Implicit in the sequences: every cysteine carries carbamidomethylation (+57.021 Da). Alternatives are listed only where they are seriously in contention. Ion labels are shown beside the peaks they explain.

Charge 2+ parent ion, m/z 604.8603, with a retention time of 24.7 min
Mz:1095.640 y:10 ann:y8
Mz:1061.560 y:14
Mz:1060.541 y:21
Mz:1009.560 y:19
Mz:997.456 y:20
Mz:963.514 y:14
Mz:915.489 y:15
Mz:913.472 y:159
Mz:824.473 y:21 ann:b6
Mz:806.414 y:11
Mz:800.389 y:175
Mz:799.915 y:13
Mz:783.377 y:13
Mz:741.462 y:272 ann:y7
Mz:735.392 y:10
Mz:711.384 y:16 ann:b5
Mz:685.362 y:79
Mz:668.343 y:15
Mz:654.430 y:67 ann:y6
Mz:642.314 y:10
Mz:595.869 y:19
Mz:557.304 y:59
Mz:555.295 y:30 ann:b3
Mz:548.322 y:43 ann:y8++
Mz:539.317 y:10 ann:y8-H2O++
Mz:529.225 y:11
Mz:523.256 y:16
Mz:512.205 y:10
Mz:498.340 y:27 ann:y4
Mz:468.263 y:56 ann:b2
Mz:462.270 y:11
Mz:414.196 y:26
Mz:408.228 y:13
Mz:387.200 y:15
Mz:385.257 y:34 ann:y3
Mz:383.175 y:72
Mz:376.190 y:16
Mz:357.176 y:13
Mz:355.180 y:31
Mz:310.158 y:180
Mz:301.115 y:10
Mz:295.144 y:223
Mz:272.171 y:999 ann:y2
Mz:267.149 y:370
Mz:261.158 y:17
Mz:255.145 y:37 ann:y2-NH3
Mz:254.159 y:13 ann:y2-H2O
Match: LK(+226.08)SGVIIPR
Match confidence: high, 90%
Calculated mass: 1207.7111 Da
Error: -4.2 ppm
Explained intensity: 49%
Precursor neutral mass: 1207.706 Da
Residues the ladder does not order: G4-V5, P8-R9

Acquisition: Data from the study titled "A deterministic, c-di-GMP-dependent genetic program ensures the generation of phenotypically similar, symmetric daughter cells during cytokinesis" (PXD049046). Sample: Myxococcus xanthus. Recorded for this sample: material: cells; treatment: biotin 100 µM and cephalexin 35 µg/ml; time: 4 h; medium: 1% CTT liquid medium; extract: streptavidin enrichment of biotinylated proteins, on-bead tryptic digest. Proteolysis: trypsin. The mass spectrometer used was Orbitrap Exploris 480, with HCD as the fragmentation method.